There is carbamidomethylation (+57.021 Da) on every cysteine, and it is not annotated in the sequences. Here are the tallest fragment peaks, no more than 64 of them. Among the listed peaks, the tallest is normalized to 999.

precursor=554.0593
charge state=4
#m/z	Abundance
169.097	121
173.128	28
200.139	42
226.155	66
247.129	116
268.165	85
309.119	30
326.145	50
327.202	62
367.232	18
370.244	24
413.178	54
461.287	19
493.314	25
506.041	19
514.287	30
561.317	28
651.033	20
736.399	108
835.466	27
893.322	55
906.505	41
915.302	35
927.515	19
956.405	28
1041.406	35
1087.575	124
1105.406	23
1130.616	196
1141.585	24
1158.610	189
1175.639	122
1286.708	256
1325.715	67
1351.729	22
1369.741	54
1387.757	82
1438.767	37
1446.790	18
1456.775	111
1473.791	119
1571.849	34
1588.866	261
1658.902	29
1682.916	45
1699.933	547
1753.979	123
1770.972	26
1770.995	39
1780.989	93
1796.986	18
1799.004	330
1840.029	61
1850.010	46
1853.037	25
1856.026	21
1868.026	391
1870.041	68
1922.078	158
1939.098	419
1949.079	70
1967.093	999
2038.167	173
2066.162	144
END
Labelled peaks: 247.129 (y2 +VE), 514.287 (y5 +PAV), 927.515 (y9), 1087.575 (b10), 1158.610 (b11 +A), 1286.708 (b12 +K), 1387.757 (b13 +T), 1571.849 (b15 +SP), 1699.933 (b16 +K), 1796.986 (b17 +P), 1868.026 (b18 +A), 1967.093 (b19 +V), 2066.162 (b20 +V), 1351.729 (y14-NH3), 1141.585 (b11-NH3), 1369.741 (b13-H2O), 1456.775 (b14-H2O), 1682.916 (b16-NH3), 1850.010 (b18-H2O), 1949.079 (b19-H2O), 173.128 (a2), 1130.616 (a11), 1840.029 (a18), 1939.098 (a19), 2038.167 (a20), 169.097 (internal PA), 200.139 (internal AK), 226.155 (internal PK), 268.165 (internal PAV), 367.232 (internal PAVV), 493.314 (internal PKPAV)
Top hit: SLRQRFGGGQAKTSPKPAVVE (prob. 0.99)
Theoretical neutral mass: 2212.2076 Da | Precursor mass error: +0.2 ppm | Intensity explained: 67% | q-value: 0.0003 | Protein's organism: Homo sapiens | Order not fixed by the main ion series: S1-Q10, S14-P15

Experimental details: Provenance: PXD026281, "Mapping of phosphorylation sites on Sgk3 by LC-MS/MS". Sample source (organism): Homo sapiens. Conditions of this sample: strain: HEK 293T cells (expression host); material: purified recombinant Sgk3 protein; extract: GluC digest. enzyme=Glu-C. Instrument of acquisition: Q Exactive. Fragments with a clear isotope pattern were recalculated as singly charged ions.